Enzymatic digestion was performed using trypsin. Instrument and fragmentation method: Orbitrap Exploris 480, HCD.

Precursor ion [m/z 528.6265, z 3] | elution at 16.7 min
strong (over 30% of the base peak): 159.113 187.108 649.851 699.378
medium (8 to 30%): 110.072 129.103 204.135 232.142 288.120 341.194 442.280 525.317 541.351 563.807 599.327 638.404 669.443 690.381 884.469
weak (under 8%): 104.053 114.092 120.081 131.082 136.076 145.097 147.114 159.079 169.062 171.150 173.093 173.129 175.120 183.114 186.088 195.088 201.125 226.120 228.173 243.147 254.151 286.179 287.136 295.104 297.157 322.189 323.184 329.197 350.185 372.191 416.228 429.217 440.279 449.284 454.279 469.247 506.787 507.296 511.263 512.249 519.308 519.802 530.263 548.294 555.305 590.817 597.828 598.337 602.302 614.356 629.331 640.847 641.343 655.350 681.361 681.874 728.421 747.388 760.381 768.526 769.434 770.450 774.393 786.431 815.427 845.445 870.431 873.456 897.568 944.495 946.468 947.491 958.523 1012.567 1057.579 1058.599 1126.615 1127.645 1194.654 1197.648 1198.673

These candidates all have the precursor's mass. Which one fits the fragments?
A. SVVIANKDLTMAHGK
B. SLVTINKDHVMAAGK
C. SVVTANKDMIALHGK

C.

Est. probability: 99%
Assignments: 104.053 (M immonium); 110.072 (H immonium); 129.103 (y1-H2O); 145.097 (internal TA-CO); 147.114 (y1); 159.113 (a2); 173.093 (internal TA); 173.129 (internal VT-CO); 183.114 (internal VT-H2O); 186.088 (internal AN); 187.108 (b2); 195.088 (internal HG); 201.125 (internal VT); 204.135 (y2); 243.147 (internal NK); 286.179 (b3); 287.136 (internal TAN); 322.189 (internal ALH); 323.184 (y3-H2O); 341.194 (y3); 454.279 (y4); 506.787 (y9^2); 525.317 (y5); 563.807 (y10^2); 590.817 (y11-NH3^2); 599.327 (y11^2); 638.404 (y6); 640.847 (y12-H2O^2); 641.343 (y12-NH3^2); 649.851 (y12^2); 681.874 (b13-H2O^2); 690.381 (y13-H2O^2); 699.378 (y13^2); 815.427 (b8); 884.469 (y8); 946.468 (b9); 1012.567 (y9); 1126.615 (y10); 1197.648 (y11)